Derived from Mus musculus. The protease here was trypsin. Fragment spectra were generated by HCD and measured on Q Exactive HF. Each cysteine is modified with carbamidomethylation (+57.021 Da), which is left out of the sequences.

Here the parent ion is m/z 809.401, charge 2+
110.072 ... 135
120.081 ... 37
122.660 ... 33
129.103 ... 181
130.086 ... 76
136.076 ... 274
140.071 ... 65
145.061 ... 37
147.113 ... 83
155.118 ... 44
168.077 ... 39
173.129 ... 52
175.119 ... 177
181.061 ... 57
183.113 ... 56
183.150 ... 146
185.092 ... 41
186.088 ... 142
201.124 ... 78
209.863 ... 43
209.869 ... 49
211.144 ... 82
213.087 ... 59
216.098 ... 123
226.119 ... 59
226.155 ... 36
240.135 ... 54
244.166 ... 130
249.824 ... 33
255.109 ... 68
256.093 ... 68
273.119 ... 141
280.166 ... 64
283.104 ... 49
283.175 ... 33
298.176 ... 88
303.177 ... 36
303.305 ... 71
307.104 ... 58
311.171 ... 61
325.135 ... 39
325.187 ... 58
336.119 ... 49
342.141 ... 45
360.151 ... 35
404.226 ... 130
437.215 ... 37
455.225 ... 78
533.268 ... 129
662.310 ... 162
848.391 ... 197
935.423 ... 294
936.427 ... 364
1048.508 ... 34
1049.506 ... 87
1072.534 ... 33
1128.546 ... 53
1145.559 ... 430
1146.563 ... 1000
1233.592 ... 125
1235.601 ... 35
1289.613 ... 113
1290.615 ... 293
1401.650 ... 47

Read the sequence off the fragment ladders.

A neutral mass of 1616.787 Da follows from the precursor at m/z 809.401 with charge 2+.

The y-ion series, read from the C-terminus, with a start of 19.018 (water plus a proton):
y1 175.119: +156.101 = R
y2 303.177: +128.058 = Q
y3 404.226: +101.049 = T
y4 533.268: +129.042 = E
y5 662.310: +129.042 = E
y6 848.391: +186.081 = W
y7 935.423: +87.032 = S
y8 1048.508: +113.085 = L/I
y9 1145.559: +97.051 = P
y11 1289.613: +144.054 = tentatively G + S, order unknown
What is left from the last y ion to MH+: 328.18 = an unresolved gap

What the steps support is [328.18][144.054]PLSWEETQR; they leave the rest open. Read L as L or I.

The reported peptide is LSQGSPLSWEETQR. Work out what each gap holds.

328.18 Da is LSQ, whose residues add up to 328.175.
144.054 Da is GS, whose residues add up to 144.053.
Calculated mass 1616.779 Da; observed 1616.787 Da.

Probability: 0.99
Ions assigned:
m/z 1145.559: y9+
m/z 935.423: y7+
m/z 848.391: y6+
m/z 175.119: y1+
m/z 662.310: y5+
m/z 273.119: internal SQG
m/z 404.226: y3+
m/z 533.268: y4+
m/z 1289.613: y11+
m/z 298.176: internal SPL
m/z 455.225: b5-H2O+
m/z 201.124: b2+
m/z 255.109: internal SQG-H2O
m/z 280.166: internal SPL-H2O
m/z 311.171: b3-H2O+
m/z 183.113: b2-H2O+
m/z 173.129: a2+
m/z 303.177: y2+
m/z 360.151: internal SQGS
m/z 1048.508: y8+